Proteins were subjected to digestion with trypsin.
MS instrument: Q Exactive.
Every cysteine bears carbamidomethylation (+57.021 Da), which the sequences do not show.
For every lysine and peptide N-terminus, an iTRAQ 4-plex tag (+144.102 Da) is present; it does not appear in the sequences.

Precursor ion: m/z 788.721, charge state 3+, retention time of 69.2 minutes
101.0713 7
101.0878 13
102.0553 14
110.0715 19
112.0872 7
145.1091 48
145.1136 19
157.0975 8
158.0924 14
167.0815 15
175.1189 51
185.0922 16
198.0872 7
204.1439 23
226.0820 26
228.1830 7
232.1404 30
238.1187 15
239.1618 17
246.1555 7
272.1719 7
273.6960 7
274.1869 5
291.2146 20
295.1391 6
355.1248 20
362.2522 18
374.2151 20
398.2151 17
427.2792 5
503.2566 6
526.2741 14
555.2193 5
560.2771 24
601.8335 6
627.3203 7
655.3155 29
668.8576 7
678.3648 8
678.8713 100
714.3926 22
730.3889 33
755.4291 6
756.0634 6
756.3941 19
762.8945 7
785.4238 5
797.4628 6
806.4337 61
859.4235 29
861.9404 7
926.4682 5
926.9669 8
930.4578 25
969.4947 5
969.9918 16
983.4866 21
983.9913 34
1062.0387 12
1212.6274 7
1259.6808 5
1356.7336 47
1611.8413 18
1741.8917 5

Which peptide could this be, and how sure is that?
SPS(ph)QEPSAPGKAEAVGEQAR
Assignment confidence: 0.98

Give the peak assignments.
- y1, 175.1189
- y2, 246.1555
- y3, 374.2151
- y4, 503.2566
- y5, 560.2771
- y7, 730.3889
- y8, 859.4235
- y9, 930.4578
- y10++, 601.8335
- y11, 1259.6808
- y12, 1356.7336
- y12++, 678.8713
- y13++, 714.3926
- y15, 1611.8413
- y15++, 806.4337
- b1, 232.1404
- y1-NH3, 158.0924
- y16-H2O++, 861.9404
- y17-NH3++, 926.4682
- y18-H3PO4++, 969.4947
- b3-H3PO4, 398.2151
- b4-H3PO4, 526.2741
- b5-H3PO4, 655.3155
- b11-H3PO4++, 668.8576
- a1, 204.1439
- p-H3PO4+++, 756.0634
- internal-VG, 157.0975
- internal-PS-H2O, 167.0815
- internal-PS, 185.0922
- internal-PGK, 427.2792
- Q immonium, 101.0713
- E immonium, 102.0553
- R-NH3 immonium, 112.0872
- whole tag, 145.1091
- y17-NH3++ isotope, 926.9669

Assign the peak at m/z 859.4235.
It is y8 at m/z 859.4235: the last 8 residues (EAVGEQAR), charge 1+.